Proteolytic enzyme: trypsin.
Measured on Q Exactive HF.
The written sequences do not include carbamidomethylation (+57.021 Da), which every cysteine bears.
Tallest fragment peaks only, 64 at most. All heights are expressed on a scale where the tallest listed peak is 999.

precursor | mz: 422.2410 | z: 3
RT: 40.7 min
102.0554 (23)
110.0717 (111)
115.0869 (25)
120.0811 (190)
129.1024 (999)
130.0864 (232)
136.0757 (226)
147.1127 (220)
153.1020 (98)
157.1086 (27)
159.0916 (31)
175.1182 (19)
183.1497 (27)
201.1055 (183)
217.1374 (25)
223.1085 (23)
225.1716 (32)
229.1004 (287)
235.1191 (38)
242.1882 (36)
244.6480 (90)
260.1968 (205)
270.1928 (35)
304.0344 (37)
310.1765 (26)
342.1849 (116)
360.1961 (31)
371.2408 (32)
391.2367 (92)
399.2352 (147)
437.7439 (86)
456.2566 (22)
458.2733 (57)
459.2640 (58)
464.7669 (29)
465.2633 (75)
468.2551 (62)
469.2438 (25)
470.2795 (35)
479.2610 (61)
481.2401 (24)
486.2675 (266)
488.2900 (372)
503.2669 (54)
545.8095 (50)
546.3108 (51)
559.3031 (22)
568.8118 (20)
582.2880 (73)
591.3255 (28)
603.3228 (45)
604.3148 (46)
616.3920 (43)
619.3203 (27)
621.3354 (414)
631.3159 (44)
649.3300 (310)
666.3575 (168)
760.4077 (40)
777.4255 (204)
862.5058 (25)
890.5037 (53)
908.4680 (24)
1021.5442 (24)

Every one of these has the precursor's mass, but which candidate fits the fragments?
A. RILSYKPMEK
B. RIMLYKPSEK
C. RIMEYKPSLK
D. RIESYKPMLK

D fits best.

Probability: 99%
What each peak is: 102.0554 imm E | 129.1024 y1-H2O | 130.0864 y1-NH3 | 136.0757 imm Y | 147.1127 y1 | 201.1055 internal-PM-CO | 229.1004 internal-PM | 242.1882 y2-H2O | 244.6480 y4^2 | 260.1968 y2 | 270.1928 b2 | 342.1849 internal-PML | 371.2408 a3 | 391.2367 y3 | 399.2352 b3 | 437.7439 b7^2 | 458.2733 a4 | 468.2551 b4-H2O | 469.2438 b4-NH3 | 470.2795 y4-H2O | 486.2675 b4 | 488.2900 y4 | 503.2669 b8^2 | 621.3354 a5 | 631.3159 b5-H2O | 649.3300 b5 | 777.4255 b6